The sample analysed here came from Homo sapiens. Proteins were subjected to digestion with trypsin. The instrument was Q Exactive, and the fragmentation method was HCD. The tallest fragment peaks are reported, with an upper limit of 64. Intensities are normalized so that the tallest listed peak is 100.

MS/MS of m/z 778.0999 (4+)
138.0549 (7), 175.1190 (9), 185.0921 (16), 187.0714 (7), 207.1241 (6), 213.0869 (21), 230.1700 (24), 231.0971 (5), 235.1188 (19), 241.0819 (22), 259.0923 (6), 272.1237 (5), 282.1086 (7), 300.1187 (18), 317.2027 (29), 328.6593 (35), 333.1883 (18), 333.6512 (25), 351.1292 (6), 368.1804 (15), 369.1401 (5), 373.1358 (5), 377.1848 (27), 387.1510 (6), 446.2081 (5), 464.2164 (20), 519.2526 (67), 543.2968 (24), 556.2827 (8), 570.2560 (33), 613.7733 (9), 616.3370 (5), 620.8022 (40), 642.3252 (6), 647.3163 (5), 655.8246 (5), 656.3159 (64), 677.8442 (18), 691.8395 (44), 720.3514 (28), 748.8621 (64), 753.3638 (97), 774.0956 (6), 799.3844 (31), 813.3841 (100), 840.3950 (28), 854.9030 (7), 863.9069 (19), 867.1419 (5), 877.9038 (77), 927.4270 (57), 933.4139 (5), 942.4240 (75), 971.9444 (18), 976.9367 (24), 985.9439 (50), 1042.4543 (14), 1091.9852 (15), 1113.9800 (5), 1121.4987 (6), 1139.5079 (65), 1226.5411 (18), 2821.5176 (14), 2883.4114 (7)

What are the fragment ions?
mz,ion
175.1190,y(1) +R
333.1883,y(3) +AS
519.2526,y(5) +GE
656.3159,y(6) +H
328.6593,y(6)(2+)
753.3638,y(7) +P
377.1848,y(7)(2+)
840.3950,y(8) +S
927.4270,y(9) +S
464.2164,y(9)(2+)
1042.4543,y(10) +D
1139.5079,y(11) +P
570.2560,y(11)(2+)
1226.5411,y(12) +S
613.7733,y(12)(2+)
317.2027,b(1) +(tmt)-S
543.2968,b(3) +PE
556.2827,b(8)(2+)
620.8022,b(9)(2+) +E
691.8395,b(11)(2+) +AA
720.3514,b(12)(2+) +G
748.8621,b(13)(2+) +G
813.3841,b(14)(2+) +E
877.9038,b(15)(2+) +E
942.4240,b(16)(2+) +E
985.9439,b(17)(2+) +S
1091.9852,b(19)(2+) +PD
368.1804,y(7)-18(2+)
1121.4987,y(11)-18
647.3163,b(10)-18(2+)
933.4139,b(16)-18(2+)
976.9367,b(17)-18(2+)
185.0921,internal-SP
187.0714,internal-EG
207.1241,internal-PH-28
213.0869,internal-PD
231.0971,internal-EE-28
235.1188,internal-PH
241.0819,internal-EE-18
259.0923,internal-EE
272.1237,internal-EAA
282.1086,internal-SPD-18
300.1187,internal-SPD
373.1358,internal-GGEE
387.1510,internal-SPDS
230.1700,tag ion

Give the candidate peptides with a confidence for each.
(tmt)-SPEGPREEEAAGGEEESPDSSPHGEASR (secure)

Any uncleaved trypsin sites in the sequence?
1; cleavage was missed after R6.

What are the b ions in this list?
b1, b3, b8, b9, b11, b12, b13, b14, b15, b16, b17 and b19.